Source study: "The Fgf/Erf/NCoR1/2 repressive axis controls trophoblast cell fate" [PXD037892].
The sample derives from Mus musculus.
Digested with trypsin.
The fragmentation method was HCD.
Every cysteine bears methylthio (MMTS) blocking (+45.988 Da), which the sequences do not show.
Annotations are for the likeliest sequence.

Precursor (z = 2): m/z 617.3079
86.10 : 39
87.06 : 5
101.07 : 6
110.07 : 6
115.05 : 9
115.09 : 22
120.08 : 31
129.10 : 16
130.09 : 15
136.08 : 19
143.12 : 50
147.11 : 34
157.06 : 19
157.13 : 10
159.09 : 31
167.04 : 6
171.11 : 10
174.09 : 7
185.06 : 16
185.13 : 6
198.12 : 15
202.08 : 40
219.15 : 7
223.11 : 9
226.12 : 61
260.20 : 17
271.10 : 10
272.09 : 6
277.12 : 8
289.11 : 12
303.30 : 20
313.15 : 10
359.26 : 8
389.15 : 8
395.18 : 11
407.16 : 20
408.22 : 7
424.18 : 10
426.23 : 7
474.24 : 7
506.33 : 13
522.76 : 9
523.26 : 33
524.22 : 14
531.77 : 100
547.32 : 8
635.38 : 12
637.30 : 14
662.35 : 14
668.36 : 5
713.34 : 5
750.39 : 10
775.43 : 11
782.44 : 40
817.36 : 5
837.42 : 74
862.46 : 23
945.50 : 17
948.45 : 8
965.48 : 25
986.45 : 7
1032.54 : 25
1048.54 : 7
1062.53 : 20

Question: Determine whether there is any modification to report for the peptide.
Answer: No, there is none to report.

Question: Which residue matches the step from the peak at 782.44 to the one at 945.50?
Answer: The gap amounts to 163.06; the matching residue is tyrosine (Y) at residue mass 163.06.

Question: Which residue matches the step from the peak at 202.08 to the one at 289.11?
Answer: gap=87.03; residue=serine (S); residue mass=87.03

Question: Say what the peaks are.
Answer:
y(1) 147.11
y(2) 260.20
y(3) 359.26
y(4) 506.33
y(5) 635.38
y(6) 782.44
y(7) 945.50
y(8) 1032.54
b(2) 202.08
b(3) 289.11
y(1)-H2O 129.10
y(1)-NH3 130.09
b(2)-NH3 185.06
b(3)-H2O 271.10
b(3)-NH3 272.09
a(2) 174.09
internal FEF 424.18
internal FEFV 523.26
L/I immonium 86.10
N immonium 87.06
F immonium 120.08
Y immonium 136.08

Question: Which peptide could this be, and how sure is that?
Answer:
1. SNSYFEFVLK [99%]

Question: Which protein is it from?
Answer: Nuclear pore complex protein Nup133 (Nup133, Q8R0G9), residues 1135 to 1144.

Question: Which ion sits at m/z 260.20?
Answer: The m/z 260.20 peak is y(2), meaning the last 2 residues (LK), charge 1+.